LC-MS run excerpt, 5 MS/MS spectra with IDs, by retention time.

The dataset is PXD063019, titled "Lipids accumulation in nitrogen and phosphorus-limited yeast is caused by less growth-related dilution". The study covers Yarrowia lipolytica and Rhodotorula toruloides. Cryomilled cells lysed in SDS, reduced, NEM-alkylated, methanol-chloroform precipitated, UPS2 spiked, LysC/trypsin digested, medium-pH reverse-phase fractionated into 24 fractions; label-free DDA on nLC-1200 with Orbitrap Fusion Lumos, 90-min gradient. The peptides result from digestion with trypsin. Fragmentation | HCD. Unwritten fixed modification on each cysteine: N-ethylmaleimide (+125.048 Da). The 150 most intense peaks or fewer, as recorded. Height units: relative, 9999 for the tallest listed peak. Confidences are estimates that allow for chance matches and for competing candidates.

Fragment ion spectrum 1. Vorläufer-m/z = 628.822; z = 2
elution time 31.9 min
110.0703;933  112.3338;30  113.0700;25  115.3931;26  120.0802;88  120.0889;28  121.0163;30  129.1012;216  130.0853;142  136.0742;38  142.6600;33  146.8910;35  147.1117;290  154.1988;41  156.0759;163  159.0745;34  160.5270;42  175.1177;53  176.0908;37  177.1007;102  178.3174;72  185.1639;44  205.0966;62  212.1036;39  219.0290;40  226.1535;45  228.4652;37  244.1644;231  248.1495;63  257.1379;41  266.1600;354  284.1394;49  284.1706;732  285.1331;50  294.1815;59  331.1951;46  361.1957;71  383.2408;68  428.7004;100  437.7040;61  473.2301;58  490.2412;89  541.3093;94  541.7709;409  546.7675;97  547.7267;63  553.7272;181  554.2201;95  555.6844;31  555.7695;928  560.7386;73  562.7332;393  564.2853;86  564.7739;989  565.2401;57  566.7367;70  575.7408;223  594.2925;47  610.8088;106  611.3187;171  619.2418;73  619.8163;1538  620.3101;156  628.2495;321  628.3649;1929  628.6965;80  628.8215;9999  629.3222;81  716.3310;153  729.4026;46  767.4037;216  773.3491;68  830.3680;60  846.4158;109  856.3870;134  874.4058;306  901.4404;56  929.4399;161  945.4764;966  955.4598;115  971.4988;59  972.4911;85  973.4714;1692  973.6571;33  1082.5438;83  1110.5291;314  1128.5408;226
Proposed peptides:
1. FGREPEGTVHK 99%
Share of listed intensity explained: 72%
Cleavage: one end was not made by the enzyme
Stretches of unproven order: F1-G2, P5-E6
Marked peaks: 110.0703 is Imm-H; 120.0802 is Imm-F; 129.1012 is y(1)-H2O; 130.0853 is y(1)-NH3; 147.1117 is y(1); 159.0745 is int GT; 177.1007 is a(2); 205.0966 is b(2); 266.1600 is y(2)-H2O; 284.1706 is y(2); 361.1957 is b(3); 383.2408 is y(3); 428.7004 is b(8)-H2O^2+; 437.7040 is b(8)^2+; 490.2412 is b(4); 541.3093 is y(5); 546.7675 is b(10)-H2O^2+; 555.7695 is b(10)^2+; 619.8163 is precursor-H2O^2+; 620.3101 is precursor-NH3^2+; 628.8215 is precursor^2+; 629.3222 is precursor^2+ isotope; 716.3310 is b(6); 767.4037 is y(7); 773.3491 is b(7); 856.3870 is b(8)-H2O; 874.4058 is b(8); 945.4764 is a(9); 955.4598 is b(9)-H2O; 973.4714 is b(9); 1110.5291 is b(10)

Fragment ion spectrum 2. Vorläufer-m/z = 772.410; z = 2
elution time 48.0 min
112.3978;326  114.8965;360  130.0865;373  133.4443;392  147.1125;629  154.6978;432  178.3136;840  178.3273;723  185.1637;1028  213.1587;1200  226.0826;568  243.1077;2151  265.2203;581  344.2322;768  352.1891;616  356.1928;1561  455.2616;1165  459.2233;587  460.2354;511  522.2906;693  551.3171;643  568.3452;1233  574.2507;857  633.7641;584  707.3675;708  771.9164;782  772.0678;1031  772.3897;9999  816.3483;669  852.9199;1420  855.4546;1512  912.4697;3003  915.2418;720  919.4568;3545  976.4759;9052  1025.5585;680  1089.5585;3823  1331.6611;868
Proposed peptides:
1. VLNQLGPDTM(ox)AQLK 90%
Share of listed intensity explained: 54%
Cleavage: one end was not made by the enzyme
Stretches of unproven order: V1-L2, N3-Q4, P7-D8, T9-L13
Marked peaks: 130.0865 is y(1)-NH3; 147.1125 is y(1); 185.1637 is a(2); 213.1587 is b(2); 243.1077 is int NQ; 356.1928 is int LNQ; 455.2616 is b(4); 460.2354 is y(8)^2+; 551.3171 is b(5)-NH3; 568.3452 is b(5); 707.3675 is y(6); 855.4546 is y(8)-CH4SO; 919.4568 is y(8); 976.4759 is y(9); 1025.5585 is y(10)-CH4SO; 1089.5585 is y(10); 1331.6611 is y(12)

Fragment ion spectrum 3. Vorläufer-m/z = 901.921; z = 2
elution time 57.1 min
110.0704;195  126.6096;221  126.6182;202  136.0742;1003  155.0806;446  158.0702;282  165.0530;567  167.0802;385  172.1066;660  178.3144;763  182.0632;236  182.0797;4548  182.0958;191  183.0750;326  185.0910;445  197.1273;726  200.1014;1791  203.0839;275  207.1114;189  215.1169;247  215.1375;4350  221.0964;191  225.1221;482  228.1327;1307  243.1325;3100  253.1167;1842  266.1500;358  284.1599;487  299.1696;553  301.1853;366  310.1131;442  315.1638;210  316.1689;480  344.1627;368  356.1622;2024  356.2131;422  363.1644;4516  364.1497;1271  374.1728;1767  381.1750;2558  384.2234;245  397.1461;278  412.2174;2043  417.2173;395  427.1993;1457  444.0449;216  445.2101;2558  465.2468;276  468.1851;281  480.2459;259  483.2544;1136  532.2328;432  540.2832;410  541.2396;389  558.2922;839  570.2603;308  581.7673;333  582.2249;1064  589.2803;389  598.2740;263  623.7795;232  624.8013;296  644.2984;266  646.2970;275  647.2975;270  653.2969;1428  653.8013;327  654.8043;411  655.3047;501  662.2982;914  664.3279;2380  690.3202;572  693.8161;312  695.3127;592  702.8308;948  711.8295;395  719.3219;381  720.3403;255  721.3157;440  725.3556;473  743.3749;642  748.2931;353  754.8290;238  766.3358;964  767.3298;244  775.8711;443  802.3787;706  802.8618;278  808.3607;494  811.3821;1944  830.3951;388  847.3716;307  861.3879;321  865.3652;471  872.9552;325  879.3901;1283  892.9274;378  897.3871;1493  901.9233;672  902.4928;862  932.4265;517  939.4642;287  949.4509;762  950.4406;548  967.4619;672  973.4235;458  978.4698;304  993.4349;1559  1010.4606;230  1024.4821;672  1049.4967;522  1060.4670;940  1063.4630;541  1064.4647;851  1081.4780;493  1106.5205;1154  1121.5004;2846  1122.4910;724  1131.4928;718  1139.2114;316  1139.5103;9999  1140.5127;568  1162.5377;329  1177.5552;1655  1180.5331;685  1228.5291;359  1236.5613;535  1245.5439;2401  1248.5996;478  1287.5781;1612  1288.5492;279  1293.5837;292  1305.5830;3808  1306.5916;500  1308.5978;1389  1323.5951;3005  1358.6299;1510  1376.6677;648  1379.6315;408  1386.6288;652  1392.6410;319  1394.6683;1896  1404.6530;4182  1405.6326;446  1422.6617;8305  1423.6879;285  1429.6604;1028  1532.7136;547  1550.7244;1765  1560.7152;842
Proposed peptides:
1. EIMALNASHGDPSVQAY 99%
Share of listed intensity explained: 74%
Cleavage: one end was not made by the enzyme
Stretches of unproven order: E1-I2
Marked peaks: 110.0704 is Imm-H; 136.0742 is Imm-Y; 167.0802 is int PS-H2O; 172.1066 is int QA-CO; 182.0797 is y(1); 185.0910 is int PS; 200.1014 is int QA; 203.0839 is int MA; 215.1375 is a(2); 225.1221 is b(2)-H2O; 228.1327 is int LN; 243.1325 is b(2); 253.1167 is y(2); 266.1500 is int PSV-H2O; 284.1599 is int PSV; 299.1696 is int ALN; 310.1131 is int HGD; 315.1638 is int SVQ; 316.1689 is int IMA; 356.1622 is b(3)-H2O; 363.1644 is y(3)-H2O; 364.1497 is y(3)-NH3; 374.1728 is b(3); 381.1750 is y(3); 397.1461 is int SHGD; 412.2174 is int PSVQ; 417.2173 is a(4); 427.1993 is b(4)-H2O; 445.2101 is b(4); 480.2459 is y(4); 483.2544 is int PSVQA; 540.2832 is b(5)-H2O; 558.2922 is b(5); 570.2603 is b(11)^2+; 653.2969 is b(13)-H2O^2+; 653.8013 is b(13)-H2O^2+ isotope; 655.3047 is b(6)-NH3; 662.2982 is b(13)^2+; 664.3279 is y(6); 702.8308 is b(14)-H2O^2+; 711.8295 is b(14)^2+; 725.3556 is b(7)-H2O; 743.3749 is b(7); 775.8711 is b(15)^2+; 802.3787 is b(16)-H2O^2+; 802.8618 is b(16)-NH3^2+; 811.3821 is b(16)^2+; 830.3951 is b(8); 901.9233 is precursor^2+; 939.4642 is a(9); 949.4509 is b(9)-H2O; 950.4406 is b(9)-NH3; 967.4619 is b(9); 973.4235 is y(9); 1024.4821 is b(10); 1060.4670 is y(10); 1121.5004 is b(11)-H2O; 1131.4928 is y(11); 1139.5103 is b(11); 1140.5127 is b(11) isotope; 1228.5291 is y(12)-NH3; 1236.5613 is b(12); 1245.5439 is y(12); 1305.5830 is b(13)-H2O; 1306.5916 is b(13)-H2O isotope; 1323.5951 is b(13); 1358.6299 is y(13); 1394.6683 is a(14); 1404.6530 is b(14)-H2O; 1405.6326 is b(14)-NH3; 1422.6617 is b(14); 1429.6604 is y(14); 1532.7136 is b(15)-H2O; 1550.7244 is b(15); 1560.7152 is y(15)

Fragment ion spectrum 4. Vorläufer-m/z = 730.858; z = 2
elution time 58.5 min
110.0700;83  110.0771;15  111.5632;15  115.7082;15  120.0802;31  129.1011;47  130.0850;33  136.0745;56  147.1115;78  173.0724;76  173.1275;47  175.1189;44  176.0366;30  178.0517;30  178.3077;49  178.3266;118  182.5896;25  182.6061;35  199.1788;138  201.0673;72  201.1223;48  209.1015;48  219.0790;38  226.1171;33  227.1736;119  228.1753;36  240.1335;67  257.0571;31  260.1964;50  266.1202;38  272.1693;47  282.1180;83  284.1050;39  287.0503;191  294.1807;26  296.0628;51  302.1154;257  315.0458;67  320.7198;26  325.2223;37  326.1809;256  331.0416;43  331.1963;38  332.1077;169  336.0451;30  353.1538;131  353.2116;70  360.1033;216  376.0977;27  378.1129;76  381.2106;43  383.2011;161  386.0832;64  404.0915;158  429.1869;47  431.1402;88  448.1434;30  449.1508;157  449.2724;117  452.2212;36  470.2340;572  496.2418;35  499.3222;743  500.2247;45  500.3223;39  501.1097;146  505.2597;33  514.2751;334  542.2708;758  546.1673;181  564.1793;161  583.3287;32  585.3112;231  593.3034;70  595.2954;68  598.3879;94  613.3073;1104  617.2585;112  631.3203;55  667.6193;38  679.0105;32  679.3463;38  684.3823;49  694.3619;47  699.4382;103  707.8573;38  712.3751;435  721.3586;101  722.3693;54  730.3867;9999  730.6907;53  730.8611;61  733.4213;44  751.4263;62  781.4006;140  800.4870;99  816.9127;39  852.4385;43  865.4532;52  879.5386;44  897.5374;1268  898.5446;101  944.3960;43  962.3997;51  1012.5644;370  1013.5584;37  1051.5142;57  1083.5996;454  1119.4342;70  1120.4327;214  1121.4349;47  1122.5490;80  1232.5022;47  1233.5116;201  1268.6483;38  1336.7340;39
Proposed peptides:
1. CM(ox)ADPTTVPAAIK picked at isotope +2 90%
Share of listed intensity explained: 16%
Stretches of unproven order: C1-M2, P9-A11
Marked peaks: 129.1011 is y(1)-H2O; 130.0850 is y(1)-NH3; 147.1115 is y(1); 201.0673 is a(1); 240.1335 is int PAA; 260.1964 is y(2); 376.0977 is b(2); 449.2724 is y(9)^2+; 499.3222 is y(5); 500.3223 is y(5) isotope; 598.3879 is y(6); 699.4382 is y(7); 800.4870 is y(8); 897.5374 is y(9); 898.5446 is y(9) isotope; 1012.5644 is y(10); 1083.5996 is y(11)

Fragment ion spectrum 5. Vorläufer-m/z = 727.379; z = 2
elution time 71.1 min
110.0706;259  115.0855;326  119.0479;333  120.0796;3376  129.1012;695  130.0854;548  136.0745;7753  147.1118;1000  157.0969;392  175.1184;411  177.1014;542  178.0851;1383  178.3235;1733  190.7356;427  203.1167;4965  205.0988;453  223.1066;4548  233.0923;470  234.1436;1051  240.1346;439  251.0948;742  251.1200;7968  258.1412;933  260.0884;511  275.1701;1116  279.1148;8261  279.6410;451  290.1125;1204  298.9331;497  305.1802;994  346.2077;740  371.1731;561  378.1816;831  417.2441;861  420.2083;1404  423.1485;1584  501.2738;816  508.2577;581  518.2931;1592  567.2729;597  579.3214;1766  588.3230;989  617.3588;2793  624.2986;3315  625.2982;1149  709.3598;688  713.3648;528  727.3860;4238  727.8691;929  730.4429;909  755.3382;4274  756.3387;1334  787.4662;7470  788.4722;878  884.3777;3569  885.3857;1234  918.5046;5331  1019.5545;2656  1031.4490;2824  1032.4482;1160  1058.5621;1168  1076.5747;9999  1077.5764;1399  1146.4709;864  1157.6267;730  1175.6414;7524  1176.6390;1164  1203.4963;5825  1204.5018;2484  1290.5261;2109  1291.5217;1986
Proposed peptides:
1. FMVGTMGLVTAAGAK 99%
Share of listed intensity explained: 50%
Cleavage: one end was not made by the enzyme
Stretches of unproven order: F1-M2, G13-A14
Marked peaks: 120.0796 is Imm-F; 129.1012 is y(1)-H2O; 130.0854 is y(1)-NH3; 147.1118 is y(1); 157.0969 is int VG; 205.0988 is int TM-CO; 233.0923 is int TM; 251.1200 is a(2); 258.1412 is y(3)-NH3; 275.1701 is y(3); 279.1148 is b(2); 346.2077 is y(4); 378.1816 is b(3); 417.2441 is y(5); 518.2931 is y(6); 579.3214 is y(13)-H2O^2+; 588.3230 is y(13)^2+; 617.3588 is y(7); 730.4429 is y(8); 787.4662 is y(9); 788.4722 is y(9) isotope; 918.5046 is y(10); 1019.5545 is y(11); 1058.5621 is y(12)-H2O; 1076.5747 is y(12); 1077.5764 is y(12) isotope; 1157.6267 is y(13)-H2O; 1175.6414 is y(13); 1176.6390 is y(13) isotope